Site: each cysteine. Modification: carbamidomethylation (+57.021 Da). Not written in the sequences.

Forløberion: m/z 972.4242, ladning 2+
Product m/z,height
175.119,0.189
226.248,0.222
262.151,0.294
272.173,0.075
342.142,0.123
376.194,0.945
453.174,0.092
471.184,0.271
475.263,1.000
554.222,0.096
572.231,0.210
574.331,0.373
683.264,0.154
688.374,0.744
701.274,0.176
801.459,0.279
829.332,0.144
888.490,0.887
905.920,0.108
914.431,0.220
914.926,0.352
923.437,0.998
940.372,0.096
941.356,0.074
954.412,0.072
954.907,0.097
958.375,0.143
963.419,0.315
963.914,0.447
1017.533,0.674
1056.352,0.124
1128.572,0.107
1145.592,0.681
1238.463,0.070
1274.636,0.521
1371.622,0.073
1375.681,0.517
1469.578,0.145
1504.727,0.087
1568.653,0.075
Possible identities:
  GTNS(+79.97)ETEQESLNVVNSR [0.75]
  GT(+79.97)NSETEQESLNVVNSR [0.20]
The site of the modification is ambiguous.
Measured neutral mass: 1942.834 Da
Peak assignments for the leading candidate: 475.26 -> y4, 923.44 -> parent-98^2, 376.19 -> y3, 888.49 -> y8, 688.37 -> y6, 1145.59 -> y10, 1017.53 -> y9, 1274.64 -> y11, 1375.68 -> y12, 963.91 -> parent-17^2, 574.33 -> y5, 963.42 -> parent-18^2, 262.15 -> y2, 801.46 -> y7, 471.18 -> b5-98, 572.23 -> b6-98, 175.12 -> y1, 701.27 -> b7-98, 1469.58 -> b13, 829.33 -> b8-98, 958.38 -> b9-98, 1056.35 -> b9, 342.14 -> b4-98, 1128.57 -> y10-17, 1504.73 -> y13, 1568.65 -> b14, 1238.46 -> b11-18

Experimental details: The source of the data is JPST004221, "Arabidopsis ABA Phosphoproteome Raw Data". The analysed material came from Arabidopsis thaliana. Sample details: strain: Col-0; genotype: wild type; material: shoot; treatment: abscisic acid (ABA); dose: 50 µM; time: 90 min; extract: phosphopeptide enrichment (HAMMOC). Protease: trypsin. Measured on Q Exactive (HCD).